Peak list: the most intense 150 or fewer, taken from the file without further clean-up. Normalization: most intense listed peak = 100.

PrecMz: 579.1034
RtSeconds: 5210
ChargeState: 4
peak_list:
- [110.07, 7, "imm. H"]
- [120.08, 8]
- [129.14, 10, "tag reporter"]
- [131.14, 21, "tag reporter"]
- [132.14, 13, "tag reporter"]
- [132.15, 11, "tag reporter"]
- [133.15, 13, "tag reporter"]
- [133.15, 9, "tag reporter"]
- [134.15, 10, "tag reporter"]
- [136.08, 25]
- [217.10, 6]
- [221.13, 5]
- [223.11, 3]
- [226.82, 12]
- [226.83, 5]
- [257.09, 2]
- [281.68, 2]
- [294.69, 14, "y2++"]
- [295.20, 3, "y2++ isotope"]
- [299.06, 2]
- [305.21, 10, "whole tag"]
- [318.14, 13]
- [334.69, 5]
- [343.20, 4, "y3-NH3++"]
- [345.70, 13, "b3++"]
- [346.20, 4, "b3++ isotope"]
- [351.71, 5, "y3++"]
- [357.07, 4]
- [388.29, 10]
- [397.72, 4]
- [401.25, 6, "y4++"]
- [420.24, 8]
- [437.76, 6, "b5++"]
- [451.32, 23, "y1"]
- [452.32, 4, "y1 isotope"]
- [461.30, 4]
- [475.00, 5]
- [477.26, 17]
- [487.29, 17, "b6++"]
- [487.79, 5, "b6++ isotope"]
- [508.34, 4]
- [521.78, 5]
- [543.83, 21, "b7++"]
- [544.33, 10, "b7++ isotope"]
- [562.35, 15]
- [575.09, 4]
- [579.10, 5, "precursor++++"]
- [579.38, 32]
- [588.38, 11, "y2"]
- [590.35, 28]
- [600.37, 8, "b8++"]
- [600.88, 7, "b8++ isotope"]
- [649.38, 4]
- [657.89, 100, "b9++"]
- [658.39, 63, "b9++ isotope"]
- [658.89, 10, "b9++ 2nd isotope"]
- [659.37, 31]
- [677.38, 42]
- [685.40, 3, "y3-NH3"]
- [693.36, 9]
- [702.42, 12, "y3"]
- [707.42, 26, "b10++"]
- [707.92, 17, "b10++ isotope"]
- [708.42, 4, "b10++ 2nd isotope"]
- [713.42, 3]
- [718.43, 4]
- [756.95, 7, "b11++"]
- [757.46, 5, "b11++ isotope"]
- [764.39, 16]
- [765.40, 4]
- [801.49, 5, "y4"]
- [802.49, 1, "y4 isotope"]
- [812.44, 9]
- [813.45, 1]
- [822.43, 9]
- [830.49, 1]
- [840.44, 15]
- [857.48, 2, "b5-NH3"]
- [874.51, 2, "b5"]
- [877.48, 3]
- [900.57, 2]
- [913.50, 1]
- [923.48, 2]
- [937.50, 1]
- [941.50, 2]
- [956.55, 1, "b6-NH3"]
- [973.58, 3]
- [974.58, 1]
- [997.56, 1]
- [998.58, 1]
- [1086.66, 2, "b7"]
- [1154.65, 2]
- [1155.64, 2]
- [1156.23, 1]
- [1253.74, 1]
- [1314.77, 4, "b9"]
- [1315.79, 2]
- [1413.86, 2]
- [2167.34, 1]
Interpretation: [TMTpro]-RNDIAVLLDVVVNHK[TMTpro]
Certainty: 99%
Monoisotopic mass: 2312.3825 Da; Precursor error: +0.8 ppm; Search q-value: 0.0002; Observed mass: 2312.384 Da; Residues whose order the peaks leave open: R1-D3, I4-A5

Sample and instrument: Digestion enzyme: trypsin. Instrument used: Orbitrap Fusion Lumos.